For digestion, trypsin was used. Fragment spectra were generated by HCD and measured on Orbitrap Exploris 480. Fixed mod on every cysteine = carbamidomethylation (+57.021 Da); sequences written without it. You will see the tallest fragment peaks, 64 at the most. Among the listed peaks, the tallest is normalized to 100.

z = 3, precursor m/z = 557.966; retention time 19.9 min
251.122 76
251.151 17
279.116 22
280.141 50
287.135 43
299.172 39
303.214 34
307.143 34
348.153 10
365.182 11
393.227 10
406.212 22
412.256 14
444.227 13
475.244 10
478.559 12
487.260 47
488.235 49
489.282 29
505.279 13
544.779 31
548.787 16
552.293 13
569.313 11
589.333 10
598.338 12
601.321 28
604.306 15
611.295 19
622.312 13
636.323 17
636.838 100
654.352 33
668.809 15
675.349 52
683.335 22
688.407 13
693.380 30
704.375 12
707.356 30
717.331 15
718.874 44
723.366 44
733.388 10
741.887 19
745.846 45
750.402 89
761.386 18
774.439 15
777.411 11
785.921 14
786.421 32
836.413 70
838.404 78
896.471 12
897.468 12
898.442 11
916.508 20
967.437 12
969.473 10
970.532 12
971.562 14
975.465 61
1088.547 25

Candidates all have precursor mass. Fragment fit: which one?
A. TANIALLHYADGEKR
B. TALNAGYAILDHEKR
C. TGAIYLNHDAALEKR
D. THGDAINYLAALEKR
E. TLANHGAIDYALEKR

Which one? A, TANIALLHYADGEKR. Tally of matched b and y ions: 15 for A, 6 for B, 3 for C, 2 for D and 3 for E.

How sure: very strong
Peak identities: 303.214 -> y(2), 489.282 -> y(4), 604.306 -> y(5), 675.349 -> y(6), 838.404 -> y(7), 975.465 -> y(8), 488.235 -> y(8) 2+, 1088.547 -> y(9), 544.779 -> y(9) 2+, 601.321 -> y(10) 2+, 636.838 -> y(11) 2+, 693.380 -> y(12) 2+, 750.402 -> y(13) 2+, 785.921 -> y(14) 2+, 287.135 -> b(3), 741.887 -> y(13)-NH3 2+, 777.411 -> y(14)-NH3 2+, 552.293 -> parent-NH3 3+, 251.151 -> internal-LH, 299.172 -> internal-ANI, 412.256 -> internal-NIAL